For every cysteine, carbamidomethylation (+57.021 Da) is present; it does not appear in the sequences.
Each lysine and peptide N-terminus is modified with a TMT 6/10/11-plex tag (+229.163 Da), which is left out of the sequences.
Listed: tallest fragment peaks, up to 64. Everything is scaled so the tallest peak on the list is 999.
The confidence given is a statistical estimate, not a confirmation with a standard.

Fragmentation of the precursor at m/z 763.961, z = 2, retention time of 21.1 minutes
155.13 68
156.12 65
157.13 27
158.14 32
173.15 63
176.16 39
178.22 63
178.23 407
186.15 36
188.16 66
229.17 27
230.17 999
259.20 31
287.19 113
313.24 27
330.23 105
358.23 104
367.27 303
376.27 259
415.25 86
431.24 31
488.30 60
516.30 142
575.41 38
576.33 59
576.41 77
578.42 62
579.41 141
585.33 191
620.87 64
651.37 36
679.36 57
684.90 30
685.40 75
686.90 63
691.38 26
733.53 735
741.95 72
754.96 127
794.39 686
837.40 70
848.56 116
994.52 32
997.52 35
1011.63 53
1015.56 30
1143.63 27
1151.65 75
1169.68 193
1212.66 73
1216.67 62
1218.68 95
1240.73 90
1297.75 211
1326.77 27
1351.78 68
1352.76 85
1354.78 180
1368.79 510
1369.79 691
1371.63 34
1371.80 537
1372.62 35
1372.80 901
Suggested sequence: GAGTYDKK, probability 0.99
Modifications: only the fixed ones
Molecular formula: C60[13C]12H118N13[15N]3O19
Calculated monoisotopic mass: 1525.9073 Da
Bonds covered: 7 of 7
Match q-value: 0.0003
Protein: Similar to chromosome 14 open reading frame 8 (Predicted) (Tppp2, A6KEE8)
Taxon: Rattus norvegicus
Measured neutral mass: 1525.907 Da
Stretches of unproven order: none
Fragment annotation: 376.27 y1 | 733.53 y2 | 848.56 y3 | 1011.63 y4 | 1240.73 y7 | 620.87 y7(2+) | 287.19 b1 | 358.23 b2 | 415.25 b3 | 516.30 b4 | 679.36 b5 | 794.39 b6 | 1151.65 b7 | 576.33 b7(2+) | 259.20 a1 | 330.23 a2 | 488.30 a4 | 651.37 a5 | 754.96 prec-18(2+) | 230.17 tag ion

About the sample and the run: Sample source (organism): Rattus norvegicus. Digestion enzyme: trypsin. Acquisition details: instrument Q Exactive, fragmentation HCD.